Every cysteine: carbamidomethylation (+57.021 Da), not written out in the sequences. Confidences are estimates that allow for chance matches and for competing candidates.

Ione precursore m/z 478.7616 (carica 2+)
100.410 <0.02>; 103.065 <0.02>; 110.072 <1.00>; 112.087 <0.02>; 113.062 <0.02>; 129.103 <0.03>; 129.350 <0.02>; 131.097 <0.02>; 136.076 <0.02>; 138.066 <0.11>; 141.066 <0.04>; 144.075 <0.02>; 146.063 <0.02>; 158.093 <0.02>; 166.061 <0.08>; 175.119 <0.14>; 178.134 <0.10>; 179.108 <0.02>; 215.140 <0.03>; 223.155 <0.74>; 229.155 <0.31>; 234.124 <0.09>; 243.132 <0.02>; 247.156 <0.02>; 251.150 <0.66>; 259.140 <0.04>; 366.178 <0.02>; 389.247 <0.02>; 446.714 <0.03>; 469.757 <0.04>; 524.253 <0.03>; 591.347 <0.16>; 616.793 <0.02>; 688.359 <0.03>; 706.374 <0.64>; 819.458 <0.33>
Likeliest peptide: HIDTTLTR
Chance of being right: 99%
Elemental formula: C40H69N13O14
Mass error: -0.0 ppm
Bond coverage: 5 of 7
Measured neutral mass: 955.509 Da
Identified fragments:
100.410 <0.02> none; 103.065 <0.02> none; 110.072 <1.00> imm. H; 112.087 <0.02> imm. R-NH3; 113.062 <0.02> none; 129.103 <0.03> none; 129.350 <0.02> none; 131.097 <0.02> none; 136.076 <0.02> none; 138.066 <0.11> none; 141.066 <0.04> none; 144.075 <0.02> none; 146.063 <0.02> none; 158.093 <0.02> y1-NH3; 166.061 <0.08> none; 175.119 <0.14> y1; 178.134 <0.10> none; 179.108 <0.02> none; 215.140 <0.03> internal TL; 223.155 <0.74> a2; 229.155 <0.31> none; 234.124 <0.09> none; 243.132 <0.02> none; 247.156 <0.02> none; 251.150 <0.66> b2; 259.140 <0.04> y2-NH3; 366.178 <0.02> b3; 389.247 <0.02> y3; 446.714 <0.03> none; 469.757 <0.04> precursor-H2O²⁺; 524.253 <0.03> none; 591.347 <0.16> y5; 616.793 <0.02> none; 688.359 <0.03> y6-H2O; 706.374 <0.64> y6; 819.458 <0.33> y7

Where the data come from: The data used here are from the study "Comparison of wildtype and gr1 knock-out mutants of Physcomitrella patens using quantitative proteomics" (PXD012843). Sample source (organism): Physcomitrium patens. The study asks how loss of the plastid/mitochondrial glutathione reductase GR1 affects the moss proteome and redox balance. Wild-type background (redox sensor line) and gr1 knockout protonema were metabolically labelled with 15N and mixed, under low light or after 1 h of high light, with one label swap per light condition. Proteins were subjected to digestion with trypsin. MS2 spectra: HCD, acquired on Q Exactive.